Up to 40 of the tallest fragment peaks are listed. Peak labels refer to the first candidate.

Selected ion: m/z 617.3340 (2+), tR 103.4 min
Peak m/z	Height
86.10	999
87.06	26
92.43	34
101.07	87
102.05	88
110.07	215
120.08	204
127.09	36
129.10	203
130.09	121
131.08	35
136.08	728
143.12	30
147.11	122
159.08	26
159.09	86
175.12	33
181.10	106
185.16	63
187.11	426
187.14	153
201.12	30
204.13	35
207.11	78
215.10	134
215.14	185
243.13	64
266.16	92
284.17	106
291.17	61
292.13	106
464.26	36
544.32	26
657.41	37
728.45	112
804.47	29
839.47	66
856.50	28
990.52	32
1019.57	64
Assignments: immonium L/I at 86.10 | immonium Q at 101.07 | immonium H at 110.07 | immonium F at 120.08 | y1-H2O at 129.10 | y1-NH3 at 130.09 | immonium Y at 136.08 | y1 at 147.11 | a2 at 187.11 | b2 at 215.10 | y2-H2O at 266.16 | y2 at 284.17 | internal-YQ at 292.13 | y4 at 544.32 | y5 at 657.41 | y6 at 728.45 | y7-NH3 at 839.47 | y7 at 856.50 | y8 at 1019.57
Match: DVYQALFLHK
ID confidence: secure, 99%
Next best: none found
Mods: none; Formula: C59H88N14O15; Theoretical neutral mass: 1232.6554 Da; Intensity explained: 75%; Neutral mass: 1232.653 Da; Residues whose order the peaks leave open: D1-V2, F7-L8

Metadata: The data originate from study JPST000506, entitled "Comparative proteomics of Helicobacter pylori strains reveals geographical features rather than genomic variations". Cleavage enzyme: trypsin.